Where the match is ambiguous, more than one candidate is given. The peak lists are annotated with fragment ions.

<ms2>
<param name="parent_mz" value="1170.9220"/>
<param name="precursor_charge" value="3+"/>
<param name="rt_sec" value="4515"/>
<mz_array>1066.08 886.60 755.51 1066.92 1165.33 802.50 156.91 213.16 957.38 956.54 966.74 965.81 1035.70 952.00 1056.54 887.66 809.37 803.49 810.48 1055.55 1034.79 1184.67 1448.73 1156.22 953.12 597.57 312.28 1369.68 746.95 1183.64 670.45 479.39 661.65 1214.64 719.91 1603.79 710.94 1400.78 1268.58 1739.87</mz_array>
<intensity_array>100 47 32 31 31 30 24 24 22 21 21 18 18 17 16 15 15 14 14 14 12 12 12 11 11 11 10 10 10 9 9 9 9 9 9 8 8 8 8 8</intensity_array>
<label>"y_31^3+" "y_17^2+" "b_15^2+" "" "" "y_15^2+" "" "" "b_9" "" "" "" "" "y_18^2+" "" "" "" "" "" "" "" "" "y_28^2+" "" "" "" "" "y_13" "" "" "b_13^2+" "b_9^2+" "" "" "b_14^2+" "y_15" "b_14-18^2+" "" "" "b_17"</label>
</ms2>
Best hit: TVDPSDSRVPLTAVAVMPAPHTSITMASSDSTLR
Est. probability: 90%
Also possible: n/a
Mods: none | Precursor mass error: -1.5 ppm | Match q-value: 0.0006 | From protein: WD repeat-containing protein 81 (Wdr81, Q5ND34) | Protein's organism: Mus musculus | Neutral mass: 3509.744 Da

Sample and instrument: Source species: Mus musculus. Sample conditions: strain: Swiss; material: brain synaptic membrane fraction; time: postnatal day 15. Peptides were produced with trypsin as the protease. Data were collected with HCD fragmentation on Orbitrap Fusion. Fragment masses are of low resolution, good to about 0.5 m/z.